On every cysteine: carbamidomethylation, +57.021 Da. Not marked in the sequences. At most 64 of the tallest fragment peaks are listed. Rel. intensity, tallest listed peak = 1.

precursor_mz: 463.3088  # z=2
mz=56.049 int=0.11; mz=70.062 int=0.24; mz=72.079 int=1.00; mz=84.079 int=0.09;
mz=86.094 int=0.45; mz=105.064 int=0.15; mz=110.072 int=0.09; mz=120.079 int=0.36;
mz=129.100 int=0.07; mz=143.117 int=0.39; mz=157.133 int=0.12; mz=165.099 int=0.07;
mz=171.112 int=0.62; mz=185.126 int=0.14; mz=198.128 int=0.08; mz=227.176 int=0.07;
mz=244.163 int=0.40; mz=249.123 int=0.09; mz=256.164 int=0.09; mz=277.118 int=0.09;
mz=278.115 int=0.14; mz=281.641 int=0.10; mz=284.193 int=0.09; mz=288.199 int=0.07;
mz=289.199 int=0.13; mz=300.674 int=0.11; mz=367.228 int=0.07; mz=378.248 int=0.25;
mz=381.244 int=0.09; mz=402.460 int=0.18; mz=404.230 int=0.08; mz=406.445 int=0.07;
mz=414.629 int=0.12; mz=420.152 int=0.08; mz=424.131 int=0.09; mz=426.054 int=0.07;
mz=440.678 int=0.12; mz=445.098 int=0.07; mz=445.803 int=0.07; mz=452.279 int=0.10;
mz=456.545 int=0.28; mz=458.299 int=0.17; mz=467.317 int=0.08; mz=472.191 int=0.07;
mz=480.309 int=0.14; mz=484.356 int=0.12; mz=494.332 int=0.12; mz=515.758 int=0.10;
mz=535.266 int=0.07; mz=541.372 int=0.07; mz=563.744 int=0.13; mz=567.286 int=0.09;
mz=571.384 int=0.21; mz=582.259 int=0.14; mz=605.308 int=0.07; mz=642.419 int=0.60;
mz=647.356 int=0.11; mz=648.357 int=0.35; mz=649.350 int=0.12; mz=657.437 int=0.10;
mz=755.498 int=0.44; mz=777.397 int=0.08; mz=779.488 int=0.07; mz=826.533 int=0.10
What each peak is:
244.163 y2 +PK
458.299 y4 +TI
571.384 y5 +I
642.419 y6 +A
755.498 y7 +I
378.248 y7(2+)
826.533 y8 +A
171.112 b2 +VA
284.193 b3 +I
779.488 b8
129.100 y1-18
143.117 a2
157.133 internal-AI-28
185.126 internal-AI
256.164 internal-AIA
70.062 immonium P
72.079 immonium V
84.079 immonium K-17
86.094 immonium L/I
Peptide candidates: {"VAIAITIPK": "99%"}
Modifications: none; Chemical formula: C44H80N10O11; Theoretical neutral mass: 924.6008 Da; Error: +2.4 ppm; Explained intensity: 52%; Observed mass: 924.603 Da; Stretches of unproven order: T6-I7

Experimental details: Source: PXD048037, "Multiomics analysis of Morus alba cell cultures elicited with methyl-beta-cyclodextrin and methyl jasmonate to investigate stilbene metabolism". Derived from Morus alba. Cleaved with trypsin. Which instrument and fragmentation? 6550 iFunnel Q-TOF LC/MS and CID.